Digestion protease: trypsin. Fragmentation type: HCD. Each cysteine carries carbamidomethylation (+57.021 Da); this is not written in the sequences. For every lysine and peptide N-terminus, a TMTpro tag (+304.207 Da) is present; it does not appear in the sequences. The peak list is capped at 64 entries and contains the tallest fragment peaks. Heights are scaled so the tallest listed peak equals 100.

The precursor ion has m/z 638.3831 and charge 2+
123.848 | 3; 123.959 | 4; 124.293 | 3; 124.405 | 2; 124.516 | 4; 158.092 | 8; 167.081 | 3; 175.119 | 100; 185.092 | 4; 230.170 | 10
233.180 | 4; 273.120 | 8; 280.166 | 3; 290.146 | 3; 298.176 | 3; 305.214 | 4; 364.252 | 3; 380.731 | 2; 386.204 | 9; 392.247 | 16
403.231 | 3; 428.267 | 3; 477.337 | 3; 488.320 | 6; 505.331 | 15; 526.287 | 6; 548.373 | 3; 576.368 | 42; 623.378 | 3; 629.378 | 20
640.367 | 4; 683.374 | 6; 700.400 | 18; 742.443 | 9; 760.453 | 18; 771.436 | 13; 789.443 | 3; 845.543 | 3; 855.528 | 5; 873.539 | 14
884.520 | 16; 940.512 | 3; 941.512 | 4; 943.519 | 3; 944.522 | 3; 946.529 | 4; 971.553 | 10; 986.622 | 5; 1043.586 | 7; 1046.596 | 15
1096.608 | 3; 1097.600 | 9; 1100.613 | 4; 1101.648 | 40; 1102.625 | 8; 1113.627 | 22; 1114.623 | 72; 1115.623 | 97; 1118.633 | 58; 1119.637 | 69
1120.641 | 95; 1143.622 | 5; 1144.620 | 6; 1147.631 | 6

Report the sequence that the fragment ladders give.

The uncharged mass of the precursor at m/z 638.3831 (2+) is 1274.752 Da.

The y ladder begins at 19.018 (water plus a proton) and is read from the C-terminus:
y1 175.119: +156.101 = R
y2 290.146: +115.027 = D
y3 403.231: +113.085 = L/I
y? 700.400: +297.169 = a gap, not read here
y? 771.436: +71.036 = A
y? 884.520: +113.084 = L/I
From: last y ion; to: whole peptide (MH+); difference: 391.24 = S with the terminal +304.21

b series | from N-terminus | start H+ (1.007):
b1 392.247: +391.240 = S with the terminal +304.21
b2 505.331: +113.084 = L/I
b3 576.368: +71.037 = A
b5 760.453: +184.085 = possibly P + S
b6 873.539: +113.086 = L/I
b7 986.622: +113.083 = L/I
b8 1101.648: +115.026 = D
The whole peptide (MH+ - H2O) lies 156.10 above the last b ion, matching R

Reading, N- to C-terminus: SLA[184.085 Da]LLDR (unresolved stretches are given as masses). Read L as L or I.

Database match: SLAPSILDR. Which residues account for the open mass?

The gap of 184.085 is PS, calculated 184.085.
Peptide mass: 1274.752 Da (calculated).

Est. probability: 99%
Fragment assignments:
158.092  y1-NH3
175.119  y1
273.120  y2-NH3
280.166  internal PSI-H2O
290.146  y2
298.176  internal PSI
305.214  intact tag
364.252  a1
386.204  y3-NH3
392.247  b1
403.231  y3
477.337  a2
505.331  b2
526.287  internal PSILD
548.373  a3
576.368  b3
629.378  prec-H2O(2+)
683.374  y6-NH3
700.400  y6
742.443  b5-H2O
760.453  b5
771.436  y7
845.543  a6
855.528  b6-H2O
873.539  b6
884.520  y8
986.622  b7
1101.648  b8